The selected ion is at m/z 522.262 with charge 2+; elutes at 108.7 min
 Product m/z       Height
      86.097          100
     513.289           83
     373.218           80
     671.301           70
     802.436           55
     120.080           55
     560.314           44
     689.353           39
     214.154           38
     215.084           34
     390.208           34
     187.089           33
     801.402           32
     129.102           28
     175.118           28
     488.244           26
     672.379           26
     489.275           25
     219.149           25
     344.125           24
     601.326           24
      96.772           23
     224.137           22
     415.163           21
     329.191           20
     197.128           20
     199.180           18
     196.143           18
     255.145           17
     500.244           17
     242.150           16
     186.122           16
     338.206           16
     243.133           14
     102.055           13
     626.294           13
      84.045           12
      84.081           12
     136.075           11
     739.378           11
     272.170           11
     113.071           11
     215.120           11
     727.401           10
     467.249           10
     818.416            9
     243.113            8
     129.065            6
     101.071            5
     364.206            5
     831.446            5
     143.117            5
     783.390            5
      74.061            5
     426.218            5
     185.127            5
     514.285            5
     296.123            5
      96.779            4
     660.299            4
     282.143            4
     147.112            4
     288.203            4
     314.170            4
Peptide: no confident match
Observed mass: 1042.509 Da

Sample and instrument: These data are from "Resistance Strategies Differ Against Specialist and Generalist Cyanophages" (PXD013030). Conditions of this sample: organism: Synechococcus; treatment: cyanophage infection. Protein cleavage by trypsin. Acquisition: HCD on Q Exactive.